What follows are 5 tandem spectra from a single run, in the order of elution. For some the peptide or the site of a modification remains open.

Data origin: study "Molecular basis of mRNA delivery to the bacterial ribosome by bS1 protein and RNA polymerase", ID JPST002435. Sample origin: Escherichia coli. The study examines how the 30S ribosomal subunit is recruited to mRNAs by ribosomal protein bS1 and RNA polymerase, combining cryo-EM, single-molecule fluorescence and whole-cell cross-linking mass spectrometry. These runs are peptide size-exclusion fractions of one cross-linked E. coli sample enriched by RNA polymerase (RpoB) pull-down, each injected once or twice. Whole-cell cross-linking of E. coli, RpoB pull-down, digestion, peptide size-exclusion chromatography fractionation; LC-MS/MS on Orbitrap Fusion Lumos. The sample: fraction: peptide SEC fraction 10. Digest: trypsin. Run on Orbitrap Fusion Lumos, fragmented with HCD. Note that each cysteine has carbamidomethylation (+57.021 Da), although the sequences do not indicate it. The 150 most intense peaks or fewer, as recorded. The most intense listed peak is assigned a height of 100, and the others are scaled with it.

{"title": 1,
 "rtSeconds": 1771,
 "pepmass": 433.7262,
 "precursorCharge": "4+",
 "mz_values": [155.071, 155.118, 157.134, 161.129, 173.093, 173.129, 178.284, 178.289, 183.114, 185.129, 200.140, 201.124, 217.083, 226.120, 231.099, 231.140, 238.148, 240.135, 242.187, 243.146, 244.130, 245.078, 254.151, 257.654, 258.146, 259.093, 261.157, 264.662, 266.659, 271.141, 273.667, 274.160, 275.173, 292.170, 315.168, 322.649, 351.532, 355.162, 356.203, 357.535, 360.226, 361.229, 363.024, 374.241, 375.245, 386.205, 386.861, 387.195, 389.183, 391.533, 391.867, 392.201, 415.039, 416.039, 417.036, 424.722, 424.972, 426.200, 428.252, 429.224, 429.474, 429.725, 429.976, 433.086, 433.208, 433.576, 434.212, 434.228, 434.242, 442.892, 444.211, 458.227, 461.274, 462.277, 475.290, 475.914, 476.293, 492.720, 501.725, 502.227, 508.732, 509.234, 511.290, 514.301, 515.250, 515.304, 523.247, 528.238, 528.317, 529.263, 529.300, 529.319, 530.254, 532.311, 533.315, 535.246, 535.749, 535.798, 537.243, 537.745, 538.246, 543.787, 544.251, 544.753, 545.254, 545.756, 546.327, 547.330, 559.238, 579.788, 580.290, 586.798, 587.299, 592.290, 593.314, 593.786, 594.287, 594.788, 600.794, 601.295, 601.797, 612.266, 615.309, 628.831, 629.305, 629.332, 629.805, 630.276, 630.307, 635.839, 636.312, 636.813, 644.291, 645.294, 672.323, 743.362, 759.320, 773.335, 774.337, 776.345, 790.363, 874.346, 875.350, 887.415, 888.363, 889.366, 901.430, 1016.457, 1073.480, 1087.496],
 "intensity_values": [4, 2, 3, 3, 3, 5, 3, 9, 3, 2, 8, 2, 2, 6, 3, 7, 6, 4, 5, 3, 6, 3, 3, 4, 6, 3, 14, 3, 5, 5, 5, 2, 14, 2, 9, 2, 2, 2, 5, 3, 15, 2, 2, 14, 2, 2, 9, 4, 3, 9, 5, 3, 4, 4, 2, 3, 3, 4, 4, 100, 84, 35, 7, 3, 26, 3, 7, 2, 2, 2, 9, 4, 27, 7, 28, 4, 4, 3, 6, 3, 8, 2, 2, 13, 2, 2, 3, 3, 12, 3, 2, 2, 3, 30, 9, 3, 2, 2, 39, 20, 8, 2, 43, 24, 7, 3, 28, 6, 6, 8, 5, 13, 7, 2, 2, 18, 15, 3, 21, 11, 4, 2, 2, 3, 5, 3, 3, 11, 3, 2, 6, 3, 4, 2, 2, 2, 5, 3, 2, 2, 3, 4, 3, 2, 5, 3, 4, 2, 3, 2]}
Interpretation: no reliable match

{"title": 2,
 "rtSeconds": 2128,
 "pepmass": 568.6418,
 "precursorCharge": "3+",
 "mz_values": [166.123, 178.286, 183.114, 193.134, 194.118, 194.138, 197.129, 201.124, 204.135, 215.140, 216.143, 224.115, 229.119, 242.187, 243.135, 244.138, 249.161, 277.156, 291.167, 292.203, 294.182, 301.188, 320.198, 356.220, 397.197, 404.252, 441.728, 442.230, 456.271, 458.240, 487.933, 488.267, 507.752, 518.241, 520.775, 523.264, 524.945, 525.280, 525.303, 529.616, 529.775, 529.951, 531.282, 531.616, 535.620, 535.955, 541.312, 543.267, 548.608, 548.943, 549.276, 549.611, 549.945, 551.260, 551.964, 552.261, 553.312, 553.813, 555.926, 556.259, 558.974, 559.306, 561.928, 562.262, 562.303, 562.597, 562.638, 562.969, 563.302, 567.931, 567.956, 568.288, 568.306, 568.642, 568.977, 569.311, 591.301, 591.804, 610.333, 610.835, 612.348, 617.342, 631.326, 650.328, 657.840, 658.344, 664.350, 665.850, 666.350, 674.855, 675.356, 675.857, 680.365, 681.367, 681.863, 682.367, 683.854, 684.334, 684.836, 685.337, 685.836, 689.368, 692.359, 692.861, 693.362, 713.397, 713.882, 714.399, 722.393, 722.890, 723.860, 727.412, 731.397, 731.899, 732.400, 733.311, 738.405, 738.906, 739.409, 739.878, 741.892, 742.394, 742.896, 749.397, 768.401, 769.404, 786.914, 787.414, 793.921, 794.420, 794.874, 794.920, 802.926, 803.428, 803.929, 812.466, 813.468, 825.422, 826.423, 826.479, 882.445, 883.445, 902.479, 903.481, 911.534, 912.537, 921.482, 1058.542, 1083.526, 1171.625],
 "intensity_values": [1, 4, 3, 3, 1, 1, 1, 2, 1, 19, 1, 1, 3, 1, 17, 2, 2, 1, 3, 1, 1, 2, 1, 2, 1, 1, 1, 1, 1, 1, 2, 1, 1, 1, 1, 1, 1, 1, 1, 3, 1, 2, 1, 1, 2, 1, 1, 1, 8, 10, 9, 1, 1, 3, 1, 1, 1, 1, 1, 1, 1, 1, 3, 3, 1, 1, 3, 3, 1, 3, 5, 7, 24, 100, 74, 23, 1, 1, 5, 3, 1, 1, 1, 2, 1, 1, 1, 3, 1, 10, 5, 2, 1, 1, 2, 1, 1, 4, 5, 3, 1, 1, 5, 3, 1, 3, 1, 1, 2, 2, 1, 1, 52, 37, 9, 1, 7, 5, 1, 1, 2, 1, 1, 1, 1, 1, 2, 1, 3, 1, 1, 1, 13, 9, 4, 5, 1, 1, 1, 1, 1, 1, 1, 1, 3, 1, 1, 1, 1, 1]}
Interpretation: VE[+14.0157]LENGHVVTAHISGK - high
PTMs: methylation on E2; Monoisotopic mass: 1702.9002 Da; Error: +2.0 ppm; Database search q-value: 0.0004
Peaks accounted for: 204.135 y2, 291.167 y3, 404.252 y4, 541.312 y5, 612.348 y6, 713.397 y7, 812.466 y8, 911.534 y9, 456.271 y9(2+), 553.312 y11(2+), 610.333 y12(2+), 674.855 y13(2+), 731.397 y14(2+), 487.933 y14(3+), 802.926 y15(2+), 535.620 y15(3+), 243.135 b2, 356.220 b3, 397.197 b7(2+), 194.118 y4-NH3(2+), 665.850 y13-H2O(2+), 722.393 y14-H2O(2+), 722.890 y14-NH3(2+), 793.921 y15-H2O(2+), 741.892 b14-H2O(2+), 215.140 a2, 562.638 parent-H2O(3+), 568.642 parent(3+), 183.114 internal VT-H2O, 201.124 internal VT, 216.143 a2 13C, 244.138 b2 13C, 488.267 y14(3+) 13C, 535.955 y15(3+) 13C, 553.813 y11(2+) 13C, 562.969 parent-H2O(3+) 13C, 563.302 parent-H2O(3+) 13C2, 568.977 parent(3+) 13C, 569.311 parent(3+) 13C2, 610.835 y12(2+) 13C, 666.350 y13-H2O(2+) 13C, 675.356 y13(2+) 13C, 675.857 y13(2+) 13C2, 714.399 y7 13C, 731.899 y14(2+) 13C, 732.400 y14(2+) 13C2, 742.394 b14-H2O(2+) 13C, 742.896 b14-H2O(2+) 13C2, 794.420 y15-H2O(2+) 13C, 794.920 y15-H2O(2+) 13C2, 803.428 y15(2+) 13C, 803.929 y15(2+) 13C2, 813.468 y8 13C, 912.537 y9 13C

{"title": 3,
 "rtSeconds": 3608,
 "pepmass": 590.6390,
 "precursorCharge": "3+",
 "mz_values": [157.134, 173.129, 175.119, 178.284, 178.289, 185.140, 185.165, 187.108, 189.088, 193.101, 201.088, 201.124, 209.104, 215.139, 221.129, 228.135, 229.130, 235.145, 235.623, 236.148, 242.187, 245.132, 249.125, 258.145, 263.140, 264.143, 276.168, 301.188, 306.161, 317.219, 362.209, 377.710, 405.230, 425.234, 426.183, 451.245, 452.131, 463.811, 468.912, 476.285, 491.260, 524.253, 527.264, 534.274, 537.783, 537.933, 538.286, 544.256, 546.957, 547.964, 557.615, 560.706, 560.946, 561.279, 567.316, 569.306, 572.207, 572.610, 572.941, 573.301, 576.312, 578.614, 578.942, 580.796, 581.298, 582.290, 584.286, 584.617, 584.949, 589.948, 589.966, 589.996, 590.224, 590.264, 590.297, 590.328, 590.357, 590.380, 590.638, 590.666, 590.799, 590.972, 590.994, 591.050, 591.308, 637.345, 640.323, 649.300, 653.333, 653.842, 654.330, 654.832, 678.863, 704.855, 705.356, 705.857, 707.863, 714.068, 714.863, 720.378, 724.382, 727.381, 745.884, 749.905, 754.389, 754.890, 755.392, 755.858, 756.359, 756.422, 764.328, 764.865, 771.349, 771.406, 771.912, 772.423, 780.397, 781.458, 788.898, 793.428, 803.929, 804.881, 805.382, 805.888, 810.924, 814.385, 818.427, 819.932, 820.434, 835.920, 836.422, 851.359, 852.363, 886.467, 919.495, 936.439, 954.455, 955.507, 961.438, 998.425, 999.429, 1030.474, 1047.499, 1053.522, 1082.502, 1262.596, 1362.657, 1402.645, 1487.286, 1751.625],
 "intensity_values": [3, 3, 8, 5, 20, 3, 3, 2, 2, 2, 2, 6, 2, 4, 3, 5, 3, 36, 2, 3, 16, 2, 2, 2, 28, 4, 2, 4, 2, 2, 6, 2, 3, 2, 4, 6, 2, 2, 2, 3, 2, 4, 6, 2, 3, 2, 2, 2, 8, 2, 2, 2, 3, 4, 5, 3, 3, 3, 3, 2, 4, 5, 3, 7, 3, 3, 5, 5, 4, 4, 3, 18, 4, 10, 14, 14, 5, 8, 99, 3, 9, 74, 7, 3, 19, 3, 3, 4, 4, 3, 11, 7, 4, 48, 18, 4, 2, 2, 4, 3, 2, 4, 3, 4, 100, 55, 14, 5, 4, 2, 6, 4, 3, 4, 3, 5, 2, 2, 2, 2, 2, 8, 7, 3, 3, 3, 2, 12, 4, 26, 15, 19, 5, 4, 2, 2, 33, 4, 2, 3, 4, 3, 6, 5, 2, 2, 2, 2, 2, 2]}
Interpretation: no confident match

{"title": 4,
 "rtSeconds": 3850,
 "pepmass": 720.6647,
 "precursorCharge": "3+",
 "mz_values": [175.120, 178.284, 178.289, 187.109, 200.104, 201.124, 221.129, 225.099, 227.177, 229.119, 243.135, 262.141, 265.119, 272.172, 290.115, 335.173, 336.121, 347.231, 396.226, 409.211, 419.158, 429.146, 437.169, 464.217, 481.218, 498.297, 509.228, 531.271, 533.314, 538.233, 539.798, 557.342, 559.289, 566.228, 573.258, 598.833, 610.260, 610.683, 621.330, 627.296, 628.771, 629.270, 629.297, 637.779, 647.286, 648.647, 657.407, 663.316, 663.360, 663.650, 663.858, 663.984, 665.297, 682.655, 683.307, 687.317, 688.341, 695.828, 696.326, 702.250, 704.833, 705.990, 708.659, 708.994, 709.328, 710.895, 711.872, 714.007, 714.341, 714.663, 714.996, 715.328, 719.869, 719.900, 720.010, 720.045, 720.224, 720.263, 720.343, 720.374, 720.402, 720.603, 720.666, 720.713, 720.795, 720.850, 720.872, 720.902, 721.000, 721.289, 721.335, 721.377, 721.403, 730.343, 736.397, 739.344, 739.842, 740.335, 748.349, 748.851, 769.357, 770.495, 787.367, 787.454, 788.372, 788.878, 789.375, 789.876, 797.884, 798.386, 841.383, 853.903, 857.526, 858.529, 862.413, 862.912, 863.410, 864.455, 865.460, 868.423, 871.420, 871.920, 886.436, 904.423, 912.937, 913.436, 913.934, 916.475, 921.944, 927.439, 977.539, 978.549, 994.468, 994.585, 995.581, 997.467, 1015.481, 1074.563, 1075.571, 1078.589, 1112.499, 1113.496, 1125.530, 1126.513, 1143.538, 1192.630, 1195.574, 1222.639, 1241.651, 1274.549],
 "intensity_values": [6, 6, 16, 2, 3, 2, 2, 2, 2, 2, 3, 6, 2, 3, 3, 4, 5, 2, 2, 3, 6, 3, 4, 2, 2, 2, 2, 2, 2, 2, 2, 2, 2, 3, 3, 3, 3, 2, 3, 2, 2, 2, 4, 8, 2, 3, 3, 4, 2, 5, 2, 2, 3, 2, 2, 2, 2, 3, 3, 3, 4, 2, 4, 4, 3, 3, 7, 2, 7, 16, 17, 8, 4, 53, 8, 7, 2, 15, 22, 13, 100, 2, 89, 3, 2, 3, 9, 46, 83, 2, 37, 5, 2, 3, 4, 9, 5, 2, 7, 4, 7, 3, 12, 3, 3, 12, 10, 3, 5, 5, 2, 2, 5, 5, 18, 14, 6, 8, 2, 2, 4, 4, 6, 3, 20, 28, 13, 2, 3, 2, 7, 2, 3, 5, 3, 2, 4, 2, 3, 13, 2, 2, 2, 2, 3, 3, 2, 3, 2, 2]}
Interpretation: none found

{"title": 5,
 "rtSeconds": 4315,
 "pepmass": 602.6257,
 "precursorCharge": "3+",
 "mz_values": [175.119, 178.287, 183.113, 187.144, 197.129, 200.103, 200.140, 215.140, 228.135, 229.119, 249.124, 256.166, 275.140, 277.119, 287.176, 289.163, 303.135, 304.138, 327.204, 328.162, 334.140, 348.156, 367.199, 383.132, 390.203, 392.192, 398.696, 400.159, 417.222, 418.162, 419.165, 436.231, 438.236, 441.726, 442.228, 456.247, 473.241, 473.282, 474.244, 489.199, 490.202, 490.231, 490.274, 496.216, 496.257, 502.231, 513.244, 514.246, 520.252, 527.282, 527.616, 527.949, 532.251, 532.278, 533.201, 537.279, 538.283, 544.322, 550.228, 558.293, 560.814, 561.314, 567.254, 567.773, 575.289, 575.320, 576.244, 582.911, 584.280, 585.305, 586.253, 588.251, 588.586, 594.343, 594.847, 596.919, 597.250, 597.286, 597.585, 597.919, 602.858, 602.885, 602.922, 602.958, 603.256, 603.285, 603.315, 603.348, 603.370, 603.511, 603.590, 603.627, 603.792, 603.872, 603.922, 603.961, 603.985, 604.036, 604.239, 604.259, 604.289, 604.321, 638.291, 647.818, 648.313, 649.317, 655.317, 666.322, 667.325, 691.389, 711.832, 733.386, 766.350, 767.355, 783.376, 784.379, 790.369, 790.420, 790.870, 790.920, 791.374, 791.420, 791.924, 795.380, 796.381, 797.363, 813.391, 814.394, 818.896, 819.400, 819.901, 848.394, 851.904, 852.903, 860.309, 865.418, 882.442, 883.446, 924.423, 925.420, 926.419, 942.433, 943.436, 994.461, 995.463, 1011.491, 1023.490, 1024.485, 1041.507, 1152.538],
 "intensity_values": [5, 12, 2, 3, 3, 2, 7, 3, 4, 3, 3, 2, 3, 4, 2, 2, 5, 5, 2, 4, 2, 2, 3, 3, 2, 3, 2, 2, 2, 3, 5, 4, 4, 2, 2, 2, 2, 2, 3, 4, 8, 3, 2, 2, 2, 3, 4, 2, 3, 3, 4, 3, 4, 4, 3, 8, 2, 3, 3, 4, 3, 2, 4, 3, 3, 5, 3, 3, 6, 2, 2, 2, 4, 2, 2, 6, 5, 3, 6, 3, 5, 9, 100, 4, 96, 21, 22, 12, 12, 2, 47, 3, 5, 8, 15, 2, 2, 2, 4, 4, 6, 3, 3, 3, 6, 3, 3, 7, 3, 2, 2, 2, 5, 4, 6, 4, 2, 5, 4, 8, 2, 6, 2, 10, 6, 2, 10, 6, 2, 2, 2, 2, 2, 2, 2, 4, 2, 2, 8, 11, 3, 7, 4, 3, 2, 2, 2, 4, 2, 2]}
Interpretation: unknown